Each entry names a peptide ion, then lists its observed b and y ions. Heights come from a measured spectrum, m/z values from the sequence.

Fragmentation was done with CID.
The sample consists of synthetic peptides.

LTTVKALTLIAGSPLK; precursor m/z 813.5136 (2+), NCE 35
260.197: 2.00 (y2)
316.187: 2.00 (b3)
357.250: 16.00 (y3)
414.763: 2.00 (b8++)
415.255: 5.00 (b4)
444.282: 10.00 (y4)
450.282: 2.00 (y9++)
501.303: 18.99 (y5)
527.847: 4.00 (b10++)
543.350: 5.00 (b5)
563.366: 1.00 (b11++)
572.340: 27.00 (y6)
591.876: 2.00 (b12++)
606.390: 15.00 (y12++)
614.387: 22.00 (b6)
635.392: 2.00 (b13++)
655.924: 11.00 (y13++)
683.919: 5.00 (b14++)
685.424: 26.00 (y7)
706.448: 25.00 (y14++)
727.471: 27.00 (b7)
740.461: 3.00 (b15++)
756.972: 12.00 (y15++)
798.508: 27.00 (y8)
828.519: 8.00 (b8)
899.556: 48.00 (y9)
941.603: 11.00 (b9)
1012.640: 52.00 (y10)
1054.687: 11.00 (b10)
1083.677: 100.00 (y11)
1125.724: 13.00 (b11)
1182.746: 11.00 (b12)
1211.772: 42.99 (y12)
1269.778: 16.00 (b13)
1310.841: 5.00 (y13)
1411.888: 3.00 (y14)
1479.915: 5.00 (b15)

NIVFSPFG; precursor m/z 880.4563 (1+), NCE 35
320.160: 38.99 (y3)
327.203: 18.01 (b3)
407.193: 38.99 (y4)
474.271: 10.00 (b4)
554.261: 36.01 (y5)
561.303: 100.00 (b5)
653.329: 21.00 (y6)
658.356: 5.00 (b6)
766.413: 2.00 (y7)
805.424: 22.00 (b7)

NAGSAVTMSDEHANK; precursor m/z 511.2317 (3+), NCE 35
186.087: 8.00 (b2)
243.109: 1.00 (b3)
299.651: 1.00 (y5++)
330.141: 2.00 (b4)
357.164: 2.00 (y6++)
401.178: 2.00 (b5)
466.201: 4.00 (y8++)
469.252: 1.00 (y4)
516.724: 2.00 (y9++)
566.259: 14.00 (y10++)
601.777: 13.00 (y11++)
645.293: 10.00 (y12++)
673.804: 100.00 (y13++)
693.291: 1.00 (b14++)
709.322: 10.00 (y14++)
713.321: 1.00 (y6)
800.353: 2.00 (y7)

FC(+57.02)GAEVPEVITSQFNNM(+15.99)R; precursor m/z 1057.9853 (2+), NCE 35
436.197: 3.00 (y3)
550.240: 2.00 (y4)
565.208: 4.00 (b5)
664.276: 18.99 (b6)
697.309: 5.00 (y5)
726.351: 2.00 (y12++)
761.329: 1.00 (b7)
775.885: 1.00 (y13++)
825.367: 4.00 (y6)
890.371: 3.00 (b8)
904.436: 2.00 (y16++)
912.399: 9.00 (y7)
989.440: 10.00 (b9)
1013.447: 22.00 (y8)
1102.524: 9.00 (b10)
1126.531: 17.00 (y9)
1203.571: 3.00 (b11)
1225.599: 5.00 (y10)
1290.604: 2.00 (b12)
1354.642: 1.00 (y11)
1418.662: 3.00 (b13)
1451.695: 100.00 (y12)
1550.763: 8.00 (y13)
1565.730: 2.00 (b14)
1679.806: 3.00 (y14)

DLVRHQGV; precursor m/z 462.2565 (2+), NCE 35
175.108: 3.00 (y2)
229.118: 22.00 (b2)
298.667: 3.00 (y5++)
303.166: 18.01 (y3)
311.177: 7.00 (b5++)
328.187: 3.00 (b3)
348.201: 36.01 (y6++)
375.206: 100.00 (b6++)
403.717: 89.01 (b7++)
404.743: 96.00 (y7++)
440.225: 15.00 (y4)
484.288: 22.00 (b4)
596.326: 39.99 (y5)
621.347: 91.02 (b5)
695.395: 33.01 (y6)
749.405: 5.00 (b6)
806.427: 1.00 (b7)

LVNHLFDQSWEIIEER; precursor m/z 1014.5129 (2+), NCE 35
304.162: 6.00 (y2)
433.204: 12.00 (y3)
464.262: 10.00 (b4)
546.288: 16.00 (y4)
577.346: 30.00 (b5)
659.372: 20.00 (y5)
724.414: 16.00 (b6)
788.415: 15.00 (y6)
839.441: 45.00 (b7)
851.415: 37.01 (y13++)
908.437: 52.00 (y14++)
957.971: 6.00 (y15++)
967.500: 17.00 (b8)
974.494: 18.99 (y7)
1054.532: 6.00 (b9)
1061.526: 31.01 (y8)
1189.585: 62.01 (y9)
1240.611: 5.00 (b10)
1304.612: 50.98 (y10)
1369.654: 13.00 (b11)
1451.680: 100.00 (y11)
1482.738: 16.00 (b12)
1564.764: 36.01 (y12)
1595.822: 14.00 (b13)
1701.823: 3.00 (y13)
1724.864: 8.00 (b14)
1815.866: 1.00 (y14)
1853.907: 6.00 (b15)

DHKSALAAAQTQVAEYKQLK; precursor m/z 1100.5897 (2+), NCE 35
381.188: 1.00 (b3)
388.255: 2.00 (y3)
468.220: 1.00 (b4)
516.350: 4.00 (y4)
539.257: 1.00 (b5)
652.341: 7.00 (b6)
679.414: 12.00 (y5)
723.378: 8.00 (b7)
794.416: 12.00 (b8)
808.456: 5.00 (y6)
842.918: 2.00 (b16++)
865.453: 9.00 (b9)
866.983: 2.00 (y16++)
879.493: 13.00 (y7)
906.966: 2.00 (b17++)
910.499: 5.00 (y17++)
970.995: 9.00 (b18++)
974.547: 18.01 (y18++)
978.562: 9.00 (y8)
993.511: 9.00 (b10)
1027.537: 29.00 (b19++)
1043.076: 100.00 (y19++)
1106.620: 2.00 (y9)
1207.668: 16.00 (y10)
1222.617: 4.00 (b12)
1321.686: 9.00 (b13)
1335.727: 12.00 (y11)
1392.723: 6.00 (b14)
1406.764: 26.00 (y12)
1477.801: 23.00 (y13)
1521.766: 9.00 (b15)
1548.838: 18.01 (y14)
1661.922: 6.00 (y15)
1684.829: 5.00 (b16)
1732.959: 4.00 (y16)
1812.924: 4.00 (b17)
1819.991: 8.00 (y17)